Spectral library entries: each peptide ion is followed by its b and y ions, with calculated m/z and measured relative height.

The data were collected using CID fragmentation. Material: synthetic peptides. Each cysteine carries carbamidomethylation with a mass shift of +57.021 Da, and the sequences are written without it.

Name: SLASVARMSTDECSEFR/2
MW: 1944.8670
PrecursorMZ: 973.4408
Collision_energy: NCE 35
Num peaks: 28
322.187 100 y2
359.193 30 b4
451.230 20 y3
538.262 20 y4
631.245 30 y10++
685.399 70 b7
698.293 170 y5
709.295 40 y11++
744.814 30 y12++
794.348 20 y13++
816.440 50 b8
827.335 779 y6
837.864 20 y14++
873.383 50 y15++
886.385 40 b16++
903.472 70 b9
929.925 110 y16++
942.362 160 y7
1004.519 20 b10
1043.410 40 y8
1119.546 999 b11
1130.442 120 y9
1248.589 160 b12
1261.482 140 y10
1408.620 30 b13
1495.652 30 b14
1624.694 220 b15
1771.763 70 b16

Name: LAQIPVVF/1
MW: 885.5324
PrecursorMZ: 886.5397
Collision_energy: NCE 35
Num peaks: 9
265.155 30 y2
313.187 80 b3
426.271 160 b4
461.276 979 y4
523.324 20 b5
574.360 80 y5
622.392 200 b6
702.419 90 y6
721.461 999 b7

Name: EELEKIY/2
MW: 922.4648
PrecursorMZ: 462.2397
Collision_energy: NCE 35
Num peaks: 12
182.081 999 y1
259.092 62 b2
295.165 109 y2
333.197 172 y5++
371.703 78 b6++
372.177 16 b3
397.718 16 y6++
423.260 702 y3
552.303 265 y4
629.314 16 b5
665.387 172 y5
742.398 125 b6

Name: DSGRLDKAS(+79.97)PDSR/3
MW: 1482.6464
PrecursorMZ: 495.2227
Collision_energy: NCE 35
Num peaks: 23
175.119 76 y1
203.066 15 b2
237.619 30 y4++
262.151 726 y2
356.637 30 y6++
377.178 30 y3
386.701 30 b7++
416.189 30 b4
420.684 30 y7++
422.220 106 b8++
474.231 560 y4
478.198 76 y8++
505.719 61 b9++
529.273 30 b5
534.740 15 y9++
554.245 151 b10++
611.759 999 b11++
612.790 121 y10++
641.229 45 y5
644.300 76 b6
655.275 182 b12++
684.817 15 y12++
772.395 45 b7

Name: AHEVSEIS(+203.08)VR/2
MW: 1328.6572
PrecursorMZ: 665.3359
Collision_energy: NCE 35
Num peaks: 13
209.103 40 b2
338.146 40 b3
437.214 30 b4
524.246 10 b5
564.299 999 y3
629.817 20 y9++
653.289 20 b6
677.383 20 y4
766.373 20 b7
806.425 20 y5
893.457 60 y6
992.526 40 y7
1121.568 80 y8

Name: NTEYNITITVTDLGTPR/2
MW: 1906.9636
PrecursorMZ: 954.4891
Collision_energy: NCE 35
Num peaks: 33
272.172 20 y2
345.140 20 b3
373.219 143 y3
430.241 184 y4
508.204 41 b4
543.325 285 y5
587.327 41 y11++
622.247 61 b5
643.869 41 y12++
658.352 204 y6
700.891 143 y13++
735.331 387 b6
759.400 428 y7
782.422 61 y14++
836.378 143 b7
846.944 102 y15++
858.468 306 y8
897.468 204 y16++
959.516 408 y9
1050.510 122 b9
1072.600 245 y10
1149.579 143 b10
1173.647 999 y11
1250.626 102 b11
1286.731 143 y12
1365.653 82 b12
1400.774 143 y13
1478.737 122 b13
1535.759 224 b14
1563.838 122 y14
1636.807 184 b15
1692.880 20 y15
1733.859 20 b16

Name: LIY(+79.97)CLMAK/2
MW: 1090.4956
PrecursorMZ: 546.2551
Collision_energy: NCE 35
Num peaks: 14
218.150 40 y2
227.175 110 b2
349.190 50 y3
433.171 30 y6++
462.274 20 y4
470.205 60 b3
489.713 270 y7++
622.305 70 y5
630.236 20 b4
743.320 40 b5
865.335 999 y6
874.360 50 b6
945.397 60 b7
978.419 50 y7

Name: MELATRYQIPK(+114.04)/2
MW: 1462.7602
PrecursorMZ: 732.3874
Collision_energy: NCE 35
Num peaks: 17
261.090 60 b2
358.208 839 y2
374.174 10 b3
471.293 80 y3
510.285 10 y7++
546.259 20 b5
599.351 10 y4
602.346 30 y9++
702.360 40 b6
762.414 20 y5
865.424 20 b7
918.516 10 y6
993.482 90 b8
1019.563 20 y7
1090.600 20 y8
1106.566 999 b9
1203.619 10 b10

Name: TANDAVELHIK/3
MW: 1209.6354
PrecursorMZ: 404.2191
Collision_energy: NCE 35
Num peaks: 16
173.092 100 b2
255.674 30 y4++
260.197 20 y2
320.195 20 y5++
369.729 30 y6++
397.256 20 y3
462.761 40 y8++
473.199 60 b5
476.230 10 b9++
510.340 60 y4
519.783 999 y9++
555.301 150 y10++
572.267 10 b6
639.382 140 y5
738.451 40 y6
809.488 20 y7

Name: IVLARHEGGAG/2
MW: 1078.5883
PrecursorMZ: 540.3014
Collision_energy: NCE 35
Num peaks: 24
204.098 20 y3
213.160 190 b2
261.119 40 y4
326.244 60 b3
342.165 20 y7++
377.683 30 y8++
390.162 40 y5
397.281 30 b4
410.245 160 b7++
434.225 959 y9++
438.756 150 b8++
467.267 370 b9++
483.759 240 y10++
502.785 999 b10++
527.221 60 y6
553.382 70 b5
683.322 150 y7
690.441 150 b6
754.359 330 y8
819.484 120 b7
867.443 669 y9
876.505 20 b8
933.526 20 b9
966.512 20 y10

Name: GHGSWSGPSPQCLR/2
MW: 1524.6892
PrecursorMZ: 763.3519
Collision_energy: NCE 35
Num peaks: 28
252.109 54 b3
288.203 27 y2
339.141 95 b4
427.183 54 b9++
448.234 135 y3
457.729 27 y8++
475.709 13 b10++
501.245 13 y9++
525.220 283 b5
576.292 81 y4
594.285 283 y10++
612.253 513 b6
619.754 27 b12++
666.312 95 y12++
669.274 378 b7
673.345 526 y5
676.296 13 b13++
734.841 81 y13++
853.359 351 b9
857.430 688 y7
914.451 999 y8
1001.483 959 y9
1078.470 135 b11
1187.563 310 y10
1238.501 27 b12
1274.595 162 y11
1331.616 756 y12
1351.585 108 b13

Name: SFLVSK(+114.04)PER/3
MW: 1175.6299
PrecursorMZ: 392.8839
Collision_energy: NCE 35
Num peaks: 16
175.119 20 y1
201.111 110 y3++
235.108 270 b2
304.162 20 y2
322.180 90 y4++
348.192 140 b3
365.696 270 y5++
401.214 350 y3
415.230 240 y6++
447.260 80 b4
471.772 999 y7++
534.292 20 b5
545.306 30 y8++
643.352 10 y4
730.384 60 y5
776.430 20 b6

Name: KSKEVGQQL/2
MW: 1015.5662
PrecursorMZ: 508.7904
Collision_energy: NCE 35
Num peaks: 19
216.134 145 b2
260.160 274 y2
315.184 32 b6++
344.229 193 b3
379.214 177 b7++
388.219 97 y3
401.227 16 y7++
443.243 999 b8++
444.743 693 y8++
445.241 274 y4
473.272 145 b4
544.309 274 y5
572.340 548 b5
629.362 129 b6
673.352 97 y6
757.420 564 b7
801.446 145 y7
885.479 32 b8
888.479 612 y8

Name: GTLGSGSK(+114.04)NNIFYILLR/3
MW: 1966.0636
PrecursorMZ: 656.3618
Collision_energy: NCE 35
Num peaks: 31
288.203 70 y2
329.182 20 b4
339.221 10 y5++
401.287 120 y3
412.755 60 y6++
416.214 20 b5
469.297 10 y7++
514.371 190 y4
515.749 90 b10++
526.319 10 y8++
560.267 10 b7
572.291 370 b11++
583.340 20 y9++
645.826 100 b12++
677.434 390 y5
704.409 30 y10++
727.357 70 b13++
747.925 50 y11++
776.436 90 y12++
783.899 30 b14++
802.405 20 b8
819.952 110 y13++
824.503 999 y6
840.441 50 b15++
848.462 290 y14++
896.983 30 b16++
905.005 50 y15++
916.448 20 b9
937.587 40 y7
1030.491 20 b10
1143.575 30 b11